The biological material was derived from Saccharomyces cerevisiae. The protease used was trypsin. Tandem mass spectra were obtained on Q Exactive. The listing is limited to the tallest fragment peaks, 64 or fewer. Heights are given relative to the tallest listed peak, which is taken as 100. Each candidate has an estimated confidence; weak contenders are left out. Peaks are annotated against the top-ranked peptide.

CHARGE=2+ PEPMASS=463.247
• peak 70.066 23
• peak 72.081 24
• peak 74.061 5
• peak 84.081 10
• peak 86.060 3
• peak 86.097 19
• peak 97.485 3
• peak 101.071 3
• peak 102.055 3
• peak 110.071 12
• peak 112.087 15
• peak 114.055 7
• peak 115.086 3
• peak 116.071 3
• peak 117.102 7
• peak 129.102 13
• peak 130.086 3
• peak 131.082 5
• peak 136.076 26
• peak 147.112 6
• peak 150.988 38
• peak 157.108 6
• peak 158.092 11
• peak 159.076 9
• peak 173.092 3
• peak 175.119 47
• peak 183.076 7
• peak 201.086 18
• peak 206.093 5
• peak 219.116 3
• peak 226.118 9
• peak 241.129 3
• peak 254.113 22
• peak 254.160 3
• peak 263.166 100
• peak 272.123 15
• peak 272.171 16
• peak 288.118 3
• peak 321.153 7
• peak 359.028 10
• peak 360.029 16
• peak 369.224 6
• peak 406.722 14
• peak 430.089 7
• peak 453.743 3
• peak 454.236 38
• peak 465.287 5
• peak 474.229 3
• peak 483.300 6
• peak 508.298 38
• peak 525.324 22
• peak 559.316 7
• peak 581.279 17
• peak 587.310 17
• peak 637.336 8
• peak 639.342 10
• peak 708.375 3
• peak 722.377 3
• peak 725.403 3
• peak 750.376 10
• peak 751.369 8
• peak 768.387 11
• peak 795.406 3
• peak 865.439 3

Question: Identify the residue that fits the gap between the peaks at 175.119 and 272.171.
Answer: Observed 97.052, residue mass 97.053, matched to proline (P).

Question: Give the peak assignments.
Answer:
| m/z | ion |
|---|---|
| 175.12 | y1 |
| 272.17 | y2 |
| 525.32 | y4 |
| 263.17 | y4++ |
| 725.40 | y6 |
| 406.72 | y7++ |
| 114.06 | b1 |
| 201.09 | b2 |
| 272.12 | b3 |
| 751.37 | b7 |
| 157.11 | y1-H2O |
| 158.09 | y1-NH3 |
| 254.16 | y2-H2O |
| 508.30 | y4-NH3 |
| 637.34 | y5-NH3 |
| 708.38 | y6-NH3 |
| 795.41 | y7-NH3 |
| 183.08 | b2-H2O |
| 254.11 | b3-H2O |
| 86.06 | a1 |
| 173.09 | a2 |
| 454.24 | precursor-H2O++ |
| 131.08 | internal-SA-CO |
| 159.08 | internal-SA |
| 288.12 | internal-SAE |
| 70.07 | immonium P |
| 102.06 | immonium E |
| 112.09 | immonium R-NH3 |

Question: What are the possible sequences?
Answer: (ac)-ASAEPRPR, very strong, 99%

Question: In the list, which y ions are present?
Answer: y1, y2, y4, y6 and y7.

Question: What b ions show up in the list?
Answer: b1, b2, b3 and b7.

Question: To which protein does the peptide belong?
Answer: G1/S-specific cyclin CLN2 (CLN2, P20438), residues 2 to 9.

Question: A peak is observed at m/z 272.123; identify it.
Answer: m/z 272.123 represents b3, namely the first 3 residues (ASA), charge 1+.